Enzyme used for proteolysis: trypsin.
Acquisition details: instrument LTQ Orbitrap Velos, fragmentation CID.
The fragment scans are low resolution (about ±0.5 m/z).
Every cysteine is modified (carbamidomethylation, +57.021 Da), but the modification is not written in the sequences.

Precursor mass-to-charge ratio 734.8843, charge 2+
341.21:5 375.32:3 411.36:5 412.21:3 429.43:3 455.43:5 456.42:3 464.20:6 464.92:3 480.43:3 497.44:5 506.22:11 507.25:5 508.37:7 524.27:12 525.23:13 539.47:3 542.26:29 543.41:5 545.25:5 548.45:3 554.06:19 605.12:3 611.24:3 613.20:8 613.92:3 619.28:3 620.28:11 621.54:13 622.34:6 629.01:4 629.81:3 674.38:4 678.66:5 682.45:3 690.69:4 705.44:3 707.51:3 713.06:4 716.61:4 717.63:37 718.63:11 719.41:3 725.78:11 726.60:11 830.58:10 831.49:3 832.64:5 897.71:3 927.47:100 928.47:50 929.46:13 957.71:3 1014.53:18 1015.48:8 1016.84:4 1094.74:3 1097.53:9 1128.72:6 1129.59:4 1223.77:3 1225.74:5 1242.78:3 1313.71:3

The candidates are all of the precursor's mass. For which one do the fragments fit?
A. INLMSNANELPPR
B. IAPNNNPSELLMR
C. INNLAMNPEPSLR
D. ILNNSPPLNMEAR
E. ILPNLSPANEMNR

Select D (ILNNSPPLNMEAR).

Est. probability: 99%
Labelled peaks: y3 = 375.32, y4 = 506.22, y5 = 620.28, y7 = 830.58, y8 = 927.47, y8(2+) = 464.20, y9 = 1014.53, b3 = 341.21, b5 = 542.26, b5-H2O = 524.27, b5-NH3 = 525.23, parent-H2O(2+) = 725.78, y4 isotope = 507.25, b5 isotope = 543.41, y8 isotope = 928.47, y9 isotope = 1015.48